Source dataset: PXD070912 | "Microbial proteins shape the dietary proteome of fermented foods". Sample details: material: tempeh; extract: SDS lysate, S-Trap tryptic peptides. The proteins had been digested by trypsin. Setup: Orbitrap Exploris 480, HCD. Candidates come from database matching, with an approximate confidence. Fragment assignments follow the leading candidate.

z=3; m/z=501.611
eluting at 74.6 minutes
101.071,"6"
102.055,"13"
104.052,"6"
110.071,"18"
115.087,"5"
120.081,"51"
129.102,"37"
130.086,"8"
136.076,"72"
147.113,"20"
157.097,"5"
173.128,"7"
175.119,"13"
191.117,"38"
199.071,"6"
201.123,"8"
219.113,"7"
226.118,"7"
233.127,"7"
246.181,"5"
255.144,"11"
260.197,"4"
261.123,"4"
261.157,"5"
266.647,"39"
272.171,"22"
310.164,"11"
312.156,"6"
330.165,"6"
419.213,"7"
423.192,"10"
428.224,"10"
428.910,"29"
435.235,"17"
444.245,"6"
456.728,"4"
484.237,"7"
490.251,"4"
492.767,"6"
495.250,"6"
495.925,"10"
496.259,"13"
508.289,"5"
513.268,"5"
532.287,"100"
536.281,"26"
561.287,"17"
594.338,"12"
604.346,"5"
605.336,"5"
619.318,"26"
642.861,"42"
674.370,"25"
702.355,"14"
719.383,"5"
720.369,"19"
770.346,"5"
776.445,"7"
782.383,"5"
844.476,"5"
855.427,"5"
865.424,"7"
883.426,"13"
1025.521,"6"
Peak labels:
147.113: y1
260.197: y2
844.476: y7
594.338: y11²⁺
642.861: y12²⁺
428.910: y12³⁺
219.113: b2
129.102: y1-H2O
130.086: y1-NH3
191.117: a2
102.055: imm. E
120.081: imm. F
Candidate sequences:
- AFPGSAKDIENLIK | 0.85
- anything else | 0.15
Modified residues: none
Elemental formula: C68H111N17O21
Theoretical neutral mass: 1501.8140 Da
Backbone bonds with an ion: 5 of 13
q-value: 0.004
Observed mass: 1501.811 Da
Termini: one end was not made by the enzyme
Stretches of unproven order: A1-F2, G4-K7, D8-L12